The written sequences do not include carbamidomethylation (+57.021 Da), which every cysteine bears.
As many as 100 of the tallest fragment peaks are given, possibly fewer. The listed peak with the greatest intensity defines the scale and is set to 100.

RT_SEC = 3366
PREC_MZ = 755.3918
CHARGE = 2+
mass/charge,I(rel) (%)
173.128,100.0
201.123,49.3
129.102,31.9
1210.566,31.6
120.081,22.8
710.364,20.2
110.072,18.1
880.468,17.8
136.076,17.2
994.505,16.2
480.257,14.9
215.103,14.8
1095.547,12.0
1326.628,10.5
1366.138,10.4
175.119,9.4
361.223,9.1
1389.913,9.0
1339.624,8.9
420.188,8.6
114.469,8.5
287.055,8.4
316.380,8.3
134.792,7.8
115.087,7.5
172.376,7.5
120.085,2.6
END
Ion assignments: 175.119 -> y1 +R | 480.257 -> y4 +FGT | 710.364 -> y6 +MV | 880.468 -> y8 +GI | 994.505 -> y9 +N | 1095.547 -> y10 +T | 1210.566 -> y11 +D | 201.123 -> b2 +SI | 173.128 -> a2 | 215.103 -> int(VD) | 120.081 -> immonium F
Ranking: {"SIVDTNGIMVFGTR": "99%"}
Formula: C65H108N18O21S | Calculated mass: 1508.7657 Da | Mass error: +2.2 ppm | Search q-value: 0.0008 | From protein: Collagen alpha-1(XI) chain (Col11a1, P20909) | Position in protein: 195-208 | Precursor neutral mass: 1508.769 Da

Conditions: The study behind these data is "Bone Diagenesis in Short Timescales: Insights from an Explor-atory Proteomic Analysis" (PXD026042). The sample material stems from Rattus rattus. Conditions of this sample: material: limb bone; extract: acid-insoluble guanidine hydrochloride extract. The proteins had been digested by trypsin. Run on Q Exactive HF.